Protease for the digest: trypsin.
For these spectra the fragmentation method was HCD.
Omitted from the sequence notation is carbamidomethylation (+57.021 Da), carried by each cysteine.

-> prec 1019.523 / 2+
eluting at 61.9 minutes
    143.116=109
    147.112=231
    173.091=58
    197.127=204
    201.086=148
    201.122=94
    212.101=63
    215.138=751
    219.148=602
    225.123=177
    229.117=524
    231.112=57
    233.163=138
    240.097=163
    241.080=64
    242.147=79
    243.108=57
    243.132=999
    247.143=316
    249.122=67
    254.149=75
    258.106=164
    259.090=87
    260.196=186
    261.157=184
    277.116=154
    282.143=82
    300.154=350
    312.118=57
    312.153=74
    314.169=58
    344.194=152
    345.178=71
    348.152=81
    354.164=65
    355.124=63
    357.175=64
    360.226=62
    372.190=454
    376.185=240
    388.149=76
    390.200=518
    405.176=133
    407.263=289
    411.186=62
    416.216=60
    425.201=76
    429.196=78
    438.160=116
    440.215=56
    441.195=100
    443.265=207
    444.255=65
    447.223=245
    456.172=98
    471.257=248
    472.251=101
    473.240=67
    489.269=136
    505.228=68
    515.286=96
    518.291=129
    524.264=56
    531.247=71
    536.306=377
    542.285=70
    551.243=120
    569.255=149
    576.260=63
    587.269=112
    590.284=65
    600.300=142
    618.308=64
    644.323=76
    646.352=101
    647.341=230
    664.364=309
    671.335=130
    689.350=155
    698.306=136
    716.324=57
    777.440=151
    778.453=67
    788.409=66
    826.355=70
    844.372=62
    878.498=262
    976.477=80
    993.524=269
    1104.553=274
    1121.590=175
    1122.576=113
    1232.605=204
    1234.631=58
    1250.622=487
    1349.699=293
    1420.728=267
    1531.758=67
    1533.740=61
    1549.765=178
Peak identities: 147.112 -> y1+ | 260.196 -> y2+ | 407.263 -> y3+ | 536.306 -> y4+ | 664.364 -> y5+ | 777.440 -> y6+ | 878.498 -> y7+ | 993.524 -> y8+ | 1121.590 -> y9+ | 1250.622 -> y10+ | 1349.699 -> y11+ | 1420.728 -> y12+ | 1549.765 -> y13+ | 243.132 -> b2+ | 390.200 -> b3+ | 489.269 -> b4+ | 618.308 -> b5+ | 689.350 -> b6+ | 788.409 -> b7+ | 518.291 -> y4-H2O+ | 646.352 -> y5-H2O+ | 647.341 -> y5-NH3+ | 1104.553 -> y9-NH3+ | 1232.605 -> y10-H2O+ | 1531.758 -> y13-H2O+ | 225.123 -> b2-H2O+ | 372.190 -> b3-H2O+ | 471.257 -> b4-H2O+ | 600.300 -> b5-H2O+ | 671.335 -> b6-H2O+ | 215.138 -> a2+ | 173.091 -> internal EA-CO | 201.086 -> internal EA | 201.122 -> internal VE-CO | 219.148 -> internal FV-CO | 229.117 -> internal VE | 233.163 -> internal LF-CO | 240.097 -> internal EQ-H2O | 242.147 -> internal LQ | 247.143 -> internal FV | 249.122 -> internal EF-CO | 258.106 -> internal EQ | 261.157 -> internal LF | 277.116 -> internal EF | 282.143 -> internal VEA-H2O | 300.154 -> internal VEA | 357.175 -> internal VEQ | 360.226 -> internal LFV | 376.185 -> internal FVE | 405.176 -> internal QEF | 429.196 -> internal EAVE | 447.223 -> internal FVEA
Proposed sequence: ELFVEAVEQDTLQEFLK
Reliability: high
Other candidates: none
Monoisotopic mass: 2037.0306 Da | Matched intensity: 75%